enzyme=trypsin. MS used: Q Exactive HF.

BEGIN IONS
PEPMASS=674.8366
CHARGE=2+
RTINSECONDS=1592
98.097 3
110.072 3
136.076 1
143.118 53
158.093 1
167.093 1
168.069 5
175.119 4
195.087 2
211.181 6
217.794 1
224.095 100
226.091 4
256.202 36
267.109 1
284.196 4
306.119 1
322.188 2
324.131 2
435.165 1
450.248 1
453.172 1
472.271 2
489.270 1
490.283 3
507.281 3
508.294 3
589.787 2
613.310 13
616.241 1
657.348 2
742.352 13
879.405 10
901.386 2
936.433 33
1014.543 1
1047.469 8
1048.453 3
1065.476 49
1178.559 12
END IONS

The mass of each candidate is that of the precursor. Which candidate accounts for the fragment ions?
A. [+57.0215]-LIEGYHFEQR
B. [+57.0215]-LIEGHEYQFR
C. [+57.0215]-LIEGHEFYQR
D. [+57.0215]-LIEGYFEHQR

B fits best. The b and y ion matches total 7 for A, 11 for B, 9 for C and 7 for D.

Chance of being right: 85%
Ion assignments: 175.119 y1; 322.188 y2; 450.248 y3; 613.310 y4; 742.352 y5; 879.405 y6; 936.433 y7; 1065.476 y8; 1178.559 y9; 589.787 y9++; 284.196 b2; 158.093 y1-NH3; 1047.469 y8-H2O; 1048.453 y8-NH3; 143.118 a1; 256.202 a2; 167.093 internal GH-CO; 195.087 internal GH; 267.109 internal HE; 306.119 internal EGH-H2O; 324.131 internal EGH; 453.172 internal EGHE; 110.072 immonium H; 136.076 immonium Y